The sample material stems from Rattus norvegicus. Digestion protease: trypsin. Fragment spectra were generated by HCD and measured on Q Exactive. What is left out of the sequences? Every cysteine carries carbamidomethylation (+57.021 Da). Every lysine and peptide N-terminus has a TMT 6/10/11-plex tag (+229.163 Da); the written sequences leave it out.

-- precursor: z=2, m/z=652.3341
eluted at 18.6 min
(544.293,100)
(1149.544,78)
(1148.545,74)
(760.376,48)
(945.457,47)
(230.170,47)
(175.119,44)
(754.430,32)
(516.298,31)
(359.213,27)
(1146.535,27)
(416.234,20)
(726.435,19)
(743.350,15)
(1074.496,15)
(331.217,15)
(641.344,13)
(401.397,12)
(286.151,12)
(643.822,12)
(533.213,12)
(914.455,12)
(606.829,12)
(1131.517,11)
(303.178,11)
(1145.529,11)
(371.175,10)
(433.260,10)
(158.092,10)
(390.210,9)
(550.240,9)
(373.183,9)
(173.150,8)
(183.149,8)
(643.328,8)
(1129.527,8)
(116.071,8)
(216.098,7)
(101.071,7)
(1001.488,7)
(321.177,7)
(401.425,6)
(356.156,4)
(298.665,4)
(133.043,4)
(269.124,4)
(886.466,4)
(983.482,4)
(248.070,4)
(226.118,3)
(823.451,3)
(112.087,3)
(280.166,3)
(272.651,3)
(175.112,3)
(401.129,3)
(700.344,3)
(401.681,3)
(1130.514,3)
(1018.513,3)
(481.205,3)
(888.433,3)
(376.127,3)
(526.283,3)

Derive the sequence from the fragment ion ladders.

The neutral mass of the precursor (m/z 652.3341, 2+) is 1302.654 Da.

The y series is read from the C-terminus and starts from water plus a proton (19.018):
y1 175.119: +156.101 = R
y2 303.178: +128.059 = Q
y3 390.210: +87.032 = S
y4 550.240: +160.030 = C(+57.02)
y6 760.376: +210.136 = possibly L/I + P (order not shown)
y7 888.433: +128.057 = Q
y8 945.457: +57.024 = G
Whole peptide (MH+) minus the last y ion: 358.20 = E with the terminal +229.16

b-ion series, N-terminus onward, starting at 1.007 (a proton):
b1 359.213: +358.206 = E with the terminal +229.16
b2 416.234: +57.021 = G
b3 544.293: +128.059 = Q
b4 641.344: +97.051 = P
b5 754.430: +113.086 = L/I
b6 914.455: +160.025 = C(+57.02)
b7 1001.488: +87.033 = S
The last b ion falls 284.16 short of MH+ minus water, which corresponds to possibly Q + R (order not shown)

EGQPICSQR matches; calculated mass 1302.655 Da. The masses do not tell L from I, so that choice is not read from the ladders.

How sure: 99%
Fragment annotation:
  101.07 imm. Q
  112.09 imm. R-NH3
  133.04 imm. C(cam)
  158.09 y1-NH3
  175.12 y1
  216.10 SQ internal
  226.12 QP internal
  230.17 tag ion
  248.07 CS internal
  286.15 y2-NH3
  303.18 y2
  331.22 a1
  359.21 b1
  371.18 PIC internal
  373.18 y3-NH3
  376.13 CSQ internal
  390.21 y3
  416.23 b2
  516.30 a3
  526.28 b3-H2O
  533.21 y4-NH3
  544.29 b3
  550.24 y4
  641.34 b4
  643.33 precursor-H2O 2+
  643.82 precursor-NH3 2+
  726.44 a5
  743.35 y6-NH3
  754.43 b5
  760.38 y6
  886.47 a6
  888.43 y7
  914.46 b6
  945.46 y8
  983.48 b7-H2O
  1001.49 b7